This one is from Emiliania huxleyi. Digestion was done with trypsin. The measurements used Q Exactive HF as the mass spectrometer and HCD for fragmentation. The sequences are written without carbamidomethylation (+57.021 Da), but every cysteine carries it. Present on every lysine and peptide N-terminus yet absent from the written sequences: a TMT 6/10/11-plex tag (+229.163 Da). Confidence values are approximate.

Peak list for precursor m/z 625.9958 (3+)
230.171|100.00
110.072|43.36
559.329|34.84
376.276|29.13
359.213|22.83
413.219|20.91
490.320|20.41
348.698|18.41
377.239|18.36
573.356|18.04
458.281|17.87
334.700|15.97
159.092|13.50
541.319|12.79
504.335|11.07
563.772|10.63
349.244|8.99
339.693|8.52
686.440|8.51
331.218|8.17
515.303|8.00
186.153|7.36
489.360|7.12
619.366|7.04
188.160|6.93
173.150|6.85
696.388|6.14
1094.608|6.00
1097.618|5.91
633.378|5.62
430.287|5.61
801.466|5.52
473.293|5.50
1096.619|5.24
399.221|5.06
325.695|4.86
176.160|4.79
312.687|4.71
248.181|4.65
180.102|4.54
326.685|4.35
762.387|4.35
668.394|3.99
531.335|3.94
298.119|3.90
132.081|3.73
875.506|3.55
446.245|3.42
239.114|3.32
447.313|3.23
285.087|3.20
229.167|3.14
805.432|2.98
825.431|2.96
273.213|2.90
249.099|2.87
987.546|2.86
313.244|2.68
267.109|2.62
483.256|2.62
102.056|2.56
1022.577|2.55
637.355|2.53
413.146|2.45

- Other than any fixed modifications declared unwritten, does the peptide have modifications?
  Yes: oxidation on M9.

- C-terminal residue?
  Lysine, symbol K.

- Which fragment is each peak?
  whole tag 230.171, H immonium 110.072, b3 559.329, y1 376.276, b1 359.213, b5^2+ 413.219, y2 490.320, b4^2+ 348.698, y3-64 573.356, b2 458.281, W immonium 159.092, b3-18 541.319, b7^2+ 563.772, b4-18^2+ 339.693, y4-64 686.440, a1 331.218, b4 696.388, a2 430.287, y5-64 801.466, y2-17 473.293, a4 668.394, a3 531.335, int(TH) 239.114, b5 825.431, int(HE-18) 249.099, y6-64 987.546, int(HE) 267.109, E immonium 102.056, y3 637.355

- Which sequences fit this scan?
  EVTHEWDLM(ox)NK [almost certain]

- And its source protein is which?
  Histidine kinase/HSP90-like ATPase domain-containing protein (EHUX00137_LOCUS41615, A0A7S3X1I3), residues 273 to 283 (not unique: other genes encoding it, 3).

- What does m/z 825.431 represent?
  The annotation at m/z 825.431 is b5, which stands for the first 5 residues (EVTHE), charge 1+.

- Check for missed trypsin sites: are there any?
  There are none.

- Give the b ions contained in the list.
  b1, b2, b3, b4, b5 and b7.